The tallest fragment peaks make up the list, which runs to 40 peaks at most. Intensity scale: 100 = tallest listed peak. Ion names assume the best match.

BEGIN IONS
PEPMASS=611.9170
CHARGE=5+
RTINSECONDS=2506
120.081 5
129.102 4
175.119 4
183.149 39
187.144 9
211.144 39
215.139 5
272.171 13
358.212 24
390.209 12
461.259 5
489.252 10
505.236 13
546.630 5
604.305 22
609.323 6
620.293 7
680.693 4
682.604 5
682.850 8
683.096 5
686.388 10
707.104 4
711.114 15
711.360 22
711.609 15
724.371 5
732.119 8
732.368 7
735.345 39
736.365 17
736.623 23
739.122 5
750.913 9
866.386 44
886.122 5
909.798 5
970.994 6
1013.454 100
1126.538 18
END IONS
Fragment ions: 175.119 y1, 358.212 y9(3+), 686.388 y11(2+), 750.913 y12(2+), 546.630 y13(3+), 609.323 y15(3+), 970.994 y16(2+), 680.693 y17(3+), 724.371 y18(3+), 886.122 y22(3+), 909.798 y23(3+), 215.139 b2, 187.144 a2
Hits:
1) LTNADLEKMVDTSHEWIIERTGIVER | good, 90%
Calculated monoisotopic mass: 3054.5444 Da | Mass error: +1.4 ppm | Bonds covered: 12 of 25 | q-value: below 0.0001 | Taxon: Akkermansia muciniphila | Measured neutral mass: 3054.549 Da

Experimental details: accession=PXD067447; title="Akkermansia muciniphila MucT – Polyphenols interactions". Sample source (organism): Akkermansia muciniphila ATCC BAA-835. Sample conditions: strain: MucT (ATCC BAA-835); material: cells; medium: basal medium; treatment: vehicle control; time: 21 h. Protein digestion was performed with trypsin. The fragmentation method was HCD, and the measurements were made on Orbitrap Exploris 480.